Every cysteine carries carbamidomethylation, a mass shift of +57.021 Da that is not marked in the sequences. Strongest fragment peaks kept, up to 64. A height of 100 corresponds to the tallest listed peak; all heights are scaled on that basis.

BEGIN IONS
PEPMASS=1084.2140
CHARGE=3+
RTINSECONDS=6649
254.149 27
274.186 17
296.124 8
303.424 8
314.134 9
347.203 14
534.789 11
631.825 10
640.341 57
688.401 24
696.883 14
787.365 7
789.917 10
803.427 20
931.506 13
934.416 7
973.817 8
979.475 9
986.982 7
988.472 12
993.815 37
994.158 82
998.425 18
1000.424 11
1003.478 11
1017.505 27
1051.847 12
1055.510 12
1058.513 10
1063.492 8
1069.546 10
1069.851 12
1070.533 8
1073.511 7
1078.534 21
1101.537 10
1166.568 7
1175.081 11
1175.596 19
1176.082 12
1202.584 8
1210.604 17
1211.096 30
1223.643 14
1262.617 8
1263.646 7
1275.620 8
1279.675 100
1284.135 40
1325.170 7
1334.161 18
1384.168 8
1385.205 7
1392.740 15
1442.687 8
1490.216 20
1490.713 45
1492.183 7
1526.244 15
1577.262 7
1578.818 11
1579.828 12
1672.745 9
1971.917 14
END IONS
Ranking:
  VTAPDTVFAFSQAESVWLPNHKDVLETAR plus a sodium ion in place of a proton (+21.982 Da), site not determined (confidence 90%)
Assignments: {"y11": 1279.675, "y26^3 13C": 994.158, "y11^2": 640.341, "y26^2 13C": 1490.713, "y22^2": 1284.135, "y26^3": 993.815, "y21^2 13C": 1211.096, "b3-18": 254.149, "y27^3": 1017.505, "y6": 688.401, "precursor-17^3": 1078.534, "y26^2": 1490.216, "y7": 803.427, "y21^2": 1210.604, "y12": 1392.740, "b18": 1971.917, "y12^2": 696.883, "y3": 347.203, "y8": 931.506, "y13 13C": 1579.828, "y9^2": 534.789, "y20^2": 1175.081, "y13": 1578.818, "y19^2": 1101.537, "y11-17^2": 631.825, "y13^2": 789.917, "b16": 1672.745, "internal PDT": 314.134, "y22-17^2": 1275.620, "y24^2": 1384.168, "internal PDT-18": 296.124, "y20-17^2": 1166.568, "y23-17^2": 1325.170}

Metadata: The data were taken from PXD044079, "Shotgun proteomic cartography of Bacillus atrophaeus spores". Organism: Bacillus atrophaeus ATCC 9372. Spore proteins briefly migrated on SDS-PAGE, excised as a single band, trypsin digested, and analysed by LC-MS/MS on a Q Exactive HF. Digestion: trypsin. What were the spectra measured on? Q Exactive HF.